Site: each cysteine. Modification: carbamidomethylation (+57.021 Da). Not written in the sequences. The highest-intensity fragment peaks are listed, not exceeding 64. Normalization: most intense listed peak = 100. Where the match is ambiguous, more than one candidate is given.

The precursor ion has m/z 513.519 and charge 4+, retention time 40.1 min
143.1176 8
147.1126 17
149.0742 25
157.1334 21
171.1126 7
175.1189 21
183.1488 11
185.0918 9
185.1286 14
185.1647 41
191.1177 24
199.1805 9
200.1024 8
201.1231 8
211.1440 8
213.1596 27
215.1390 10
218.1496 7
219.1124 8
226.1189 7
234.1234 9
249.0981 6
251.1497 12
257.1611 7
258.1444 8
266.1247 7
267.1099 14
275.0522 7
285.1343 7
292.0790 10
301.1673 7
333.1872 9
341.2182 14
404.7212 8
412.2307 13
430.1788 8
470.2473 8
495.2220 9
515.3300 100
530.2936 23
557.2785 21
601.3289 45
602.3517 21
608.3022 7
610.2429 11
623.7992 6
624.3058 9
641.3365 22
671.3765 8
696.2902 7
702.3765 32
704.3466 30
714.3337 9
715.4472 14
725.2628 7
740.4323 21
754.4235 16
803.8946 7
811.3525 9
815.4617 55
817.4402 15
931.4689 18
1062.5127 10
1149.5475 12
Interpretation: FAILHEDLDDKLTQHQK
Chance of being right: 0.90
Modified residues: none | Elemental formula: C91H143N25O29 | Explained intensity: 15% | Cleavages seen: 8 of 16 | Measured neutral mass: 2050.047 Da | Residues the ladder does not order: F1-A2, H5-L8, D10-K11, T13-Q14, H15-Q16
Ions assigned: [(191.1177, "a2"), (641.3365, "y5"), (147.1126, "y1"), (754.4235, "y6"), (412.2307, "y3"), (624.3058, "y5-NH3"), (333.1872, "y8(3+)"), (219.1124, "b2"), (258.1444, "y2-NH3"), (470.2473, "b8(2+)"), (803.8946, "y13(2+)"), (257.1611, "y2-H2O")]

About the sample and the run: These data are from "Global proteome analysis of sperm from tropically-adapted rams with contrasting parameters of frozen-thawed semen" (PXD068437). Species of origin: Ovis aries. Recorded for this sample: strain: hair sheep. The proteins were cleaved with trypsin. Measurements were performed with Q Exactive Plus as the instrument.